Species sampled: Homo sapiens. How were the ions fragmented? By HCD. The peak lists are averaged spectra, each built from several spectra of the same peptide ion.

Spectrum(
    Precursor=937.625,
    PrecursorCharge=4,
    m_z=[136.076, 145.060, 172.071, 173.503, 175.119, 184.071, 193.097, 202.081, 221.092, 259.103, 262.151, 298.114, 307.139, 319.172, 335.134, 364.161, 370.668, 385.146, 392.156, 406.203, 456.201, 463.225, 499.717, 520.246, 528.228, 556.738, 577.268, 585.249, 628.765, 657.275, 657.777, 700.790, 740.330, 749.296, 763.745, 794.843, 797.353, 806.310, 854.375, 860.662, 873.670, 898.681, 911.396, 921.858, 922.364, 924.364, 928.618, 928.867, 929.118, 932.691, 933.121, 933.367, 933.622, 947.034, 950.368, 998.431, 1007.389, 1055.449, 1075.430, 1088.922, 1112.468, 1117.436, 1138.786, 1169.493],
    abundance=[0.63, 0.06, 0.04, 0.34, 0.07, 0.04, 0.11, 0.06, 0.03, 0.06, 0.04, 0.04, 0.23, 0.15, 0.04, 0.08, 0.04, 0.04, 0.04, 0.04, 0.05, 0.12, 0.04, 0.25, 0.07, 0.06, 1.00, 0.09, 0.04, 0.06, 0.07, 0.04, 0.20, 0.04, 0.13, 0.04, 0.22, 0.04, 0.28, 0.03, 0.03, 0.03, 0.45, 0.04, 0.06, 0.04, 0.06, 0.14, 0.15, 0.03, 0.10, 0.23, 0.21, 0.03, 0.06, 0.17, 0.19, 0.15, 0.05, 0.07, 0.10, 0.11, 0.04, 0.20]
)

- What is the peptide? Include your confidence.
  1) GGGYGGGSGGGHSGGSGGGHSGGSGGNYGGGSGSGGGSGGGYGGGSGSR [high, 99%]

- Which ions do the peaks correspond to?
  - y7, 577.268
- imm(Y), 136.076
- y11, 911.396
- y10, 854.375
- y6, 520.246
- prec-NH3^4+, 933.367
- a4, 307.139
- y9, 797.353
- prec-NH3^4+ isotope, 933.622
- y8, 740.330
- y15, 1169.493
- b27^2+, 1007.389
- y12, 998.431
- y13, 1055.449
- y3, 319.172
- y5, 463.225
- b29^2+, 1117.436
- int GY-CO, 193.097
- prec-H2O^4+, 933.121
- y14, 1112.468
- y15^2+, 585.249
- a5, 364.161
- b28^2+, 1088.922
- y1, 175.119
- y17^2+ isotope, 657.777
- y13^2+, 528.228
- int GGGS, 259.103
- int GS, 145.060
- y17^2+, 657.275
- int GGS, 202.081
- b26^2+, 950.368
- y14^2+, 556.738
- b25^2+ isotope, 922.364
- y11^2+, 456.201
- int GGS-H2O, 184.071
- b4, 335.134
- y8^2+, 370.668
- y18^2+, 700.790
- b3, 172.071
- b5, 392.156
- y16^2+, 628.765
- b25^2+, 921.858
- y4, 406.203
- b20^2+, 749.296
- y12^2+, 499.717
- y2, 262.151
- int GY, 221.092

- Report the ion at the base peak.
  The signal at m/z 577.268 corresponds to y7, namely the last 7 residues (GGGSGSR), charge 1+.

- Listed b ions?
  b3, b4, b5, b20, b25, b26, b27, b28 and b29.

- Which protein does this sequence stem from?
  Keratin, type I cytoskeletal 9 (KRT9, P35527), residues 531 to 579.

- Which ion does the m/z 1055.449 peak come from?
  What appears at m/z 1055.449 is y13, namely the last 13 residues (GSGGGYGGGSGSR), charge 1+.